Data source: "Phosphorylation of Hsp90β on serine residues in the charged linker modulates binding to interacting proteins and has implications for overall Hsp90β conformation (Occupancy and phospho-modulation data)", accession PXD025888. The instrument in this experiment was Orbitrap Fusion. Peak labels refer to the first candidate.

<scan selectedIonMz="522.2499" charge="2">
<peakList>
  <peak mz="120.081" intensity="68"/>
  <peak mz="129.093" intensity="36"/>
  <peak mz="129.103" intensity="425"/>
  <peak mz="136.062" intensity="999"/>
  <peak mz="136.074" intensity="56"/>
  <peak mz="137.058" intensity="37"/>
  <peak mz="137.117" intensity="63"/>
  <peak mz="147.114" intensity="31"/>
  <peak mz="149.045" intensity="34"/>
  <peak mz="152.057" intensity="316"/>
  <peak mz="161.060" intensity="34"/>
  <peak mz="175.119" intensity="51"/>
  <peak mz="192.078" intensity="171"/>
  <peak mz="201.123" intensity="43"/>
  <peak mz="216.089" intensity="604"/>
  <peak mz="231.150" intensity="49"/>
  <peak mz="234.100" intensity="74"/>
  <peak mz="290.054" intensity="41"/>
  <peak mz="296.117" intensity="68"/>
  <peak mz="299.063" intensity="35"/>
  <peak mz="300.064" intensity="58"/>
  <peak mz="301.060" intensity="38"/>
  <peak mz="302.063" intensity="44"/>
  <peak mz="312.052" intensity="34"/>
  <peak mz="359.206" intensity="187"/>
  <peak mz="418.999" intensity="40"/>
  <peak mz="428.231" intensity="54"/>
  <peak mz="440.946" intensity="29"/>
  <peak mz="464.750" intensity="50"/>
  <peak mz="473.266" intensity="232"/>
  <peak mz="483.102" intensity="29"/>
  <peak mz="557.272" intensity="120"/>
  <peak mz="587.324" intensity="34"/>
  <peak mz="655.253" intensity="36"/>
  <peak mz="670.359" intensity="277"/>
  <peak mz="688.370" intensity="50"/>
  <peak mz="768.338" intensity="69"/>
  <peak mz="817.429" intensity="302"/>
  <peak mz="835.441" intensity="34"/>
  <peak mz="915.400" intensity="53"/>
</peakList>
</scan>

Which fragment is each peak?
y1 175.119, y3 359.206, y5 655.253, y6 768.338, y7 915.400, y4-H3PO4 428.231, y5-H3PO4 557.272, y6-H3PO4 670.359, y7-H3PO4 817.429, b5-H3PO4 587.324, precursor-H3PO4++ 473.266, imm(F) 120.081

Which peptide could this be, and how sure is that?
KFLES(ph)PSR (prob. 0.98)

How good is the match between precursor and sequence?
Taking 522.2497 as the calculated m/z, the error equals +0.4 ppm.

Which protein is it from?
YEATS domain-containing protein 2 (YEATS2, Q9ULM3), residues 114 to 121.

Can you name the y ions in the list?
y1, y3, y5, y6 and y7.

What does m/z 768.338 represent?
Ion: y6. m/z: 768.338. Corresponds to the last 6 residues (LESPSR), charge 1+.